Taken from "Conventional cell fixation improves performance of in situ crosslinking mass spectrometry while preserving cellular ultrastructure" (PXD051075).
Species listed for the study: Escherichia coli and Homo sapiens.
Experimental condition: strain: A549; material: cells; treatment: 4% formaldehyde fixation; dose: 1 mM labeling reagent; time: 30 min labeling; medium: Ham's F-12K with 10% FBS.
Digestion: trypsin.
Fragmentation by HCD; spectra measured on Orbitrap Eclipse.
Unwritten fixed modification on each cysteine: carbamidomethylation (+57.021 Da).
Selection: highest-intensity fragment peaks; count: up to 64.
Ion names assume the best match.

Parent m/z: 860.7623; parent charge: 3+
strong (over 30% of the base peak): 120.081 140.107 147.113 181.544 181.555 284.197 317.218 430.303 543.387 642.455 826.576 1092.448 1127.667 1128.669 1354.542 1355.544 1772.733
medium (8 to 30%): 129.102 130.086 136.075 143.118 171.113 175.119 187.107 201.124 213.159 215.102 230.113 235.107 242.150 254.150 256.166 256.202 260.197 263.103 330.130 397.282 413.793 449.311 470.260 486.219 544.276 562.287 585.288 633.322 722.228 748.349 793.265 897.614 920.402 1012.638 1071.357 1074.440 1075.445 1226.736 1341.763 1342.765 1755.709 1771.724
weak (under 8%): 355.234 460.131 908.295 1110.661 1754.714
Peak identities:
147.113 → y1
260.197 → y2
317.218 → y3
430.303 → y4
543.387 → y5
642.455 → y6
826.576 → y7
413.793 → y7²⁺
897.614 → y8
449.311 → y8²⁺
1012.638 → y9
1127.667 → y10
1226.736 → y11
1341.763 → y12
171.113 → b2
284.197 → b3
562.287 → b5
633.322 → b6
748.349 → b7
920.402 → b9
1092.448 → b11
1354.542 → b13
1754.714 → b17
129.102 → y1-H2O
130.086 → y1-NH3
544.276 → b5-H2O
1074.440 → b11-H2O
143.118 → a2
256.202 → a3
187.107 → internal-DV-CO
213.159 → internal-VL
215.102 → internal-DV
235.107 → internal-DF-CO
256.166 → internal-AK[+56.0262]
263.103 → internal-DF
330.130 → internal-DVD
355.234 → internal-AK[+56.0262]V
397.282 → internal-K[+56.0262]VL
470.260 → internal-DAK[+56.0262]V
486.219 → internal-DDAK[+56.0262]
120.081 → Imm-F
136.075 → Imm-Y
1128.669 → y10 M+1
1355.544 → b13 M+1
1755.709 → b17 M+1
Call: LGIYDADGDGDFDVDDAK[+56.0262]VLLGLK, probability 90%
Mods: propionylation on K18
Formula: C115H178N26O41
Mass error: +0.3 ppm
Bond coverage: 19 of 23
Observed mass: 2579.265 Da